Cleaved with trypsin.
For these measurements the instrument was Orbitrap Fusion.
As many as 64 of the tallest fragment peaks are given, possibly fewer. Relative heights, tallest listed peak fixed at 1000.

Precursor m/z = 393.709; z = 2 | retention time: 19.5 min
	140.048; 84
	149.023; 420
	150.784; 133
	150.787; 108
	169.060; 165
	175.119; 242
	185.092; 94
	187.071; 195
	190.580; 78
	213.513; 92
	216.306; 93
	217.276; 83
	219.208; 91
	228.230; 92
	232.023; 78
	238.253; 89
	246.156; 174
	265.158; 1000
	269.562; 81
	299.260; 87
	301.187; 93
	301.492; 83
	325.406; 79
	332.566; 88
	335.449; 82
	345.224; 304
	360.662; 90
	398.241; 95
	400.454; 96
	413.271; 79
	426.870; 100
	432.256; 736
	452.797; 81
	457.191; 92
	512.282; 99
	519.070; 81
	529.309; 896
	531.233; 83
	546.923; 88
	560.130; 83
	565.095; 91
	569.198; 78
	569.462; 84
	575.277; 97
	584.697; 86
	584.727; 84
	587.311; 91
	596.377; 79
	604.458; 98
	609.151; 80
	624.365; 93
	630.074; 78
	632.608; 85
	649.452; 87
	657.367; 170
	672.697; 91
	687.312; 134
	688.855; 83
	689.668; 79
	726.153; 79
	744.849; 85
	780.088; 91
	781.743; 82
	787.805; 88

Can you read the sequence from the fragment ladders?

The precursor's neutral mass is 785.403 Da, given m/z 393.709 and charge 2+.

Stepping through the y ions from the C-terminus, beginning from water plus a proton (19.018):
y1 175.119: +156.101 = R
y2 246.156: +71.037 = A
y3 345.224: +99.068 = V
y4 432.256: +87.032 = S
y5 529.309: +97.053 = P
y(n) 657.367: +128.058 = a gap that may be Q, or A + G (this step gives no order)
Last y ion to MH+: 129.04 = E

These singly charged ions give only part of the sequence: E[128.058]PSVAR.

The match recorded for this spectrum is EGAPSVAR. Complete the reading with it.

128.058: GA, 128.059 by calculation
The whole peptide comes to 785.403 Da, against 785.403 measured.

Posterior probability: 0.99
Annotated peaks: 169.060 [b(2)-H2O], 175.119 [y(1)], 185.092 [internal PS], 187.071 [b(2)], 246.156 [y(2)], 265.158 [y(5)++], 345.224 [y(3)], 432.256 [y(4)], 512.282 [y(5)-NH3], 529.309 [y(5)], 657.367 [y(7)]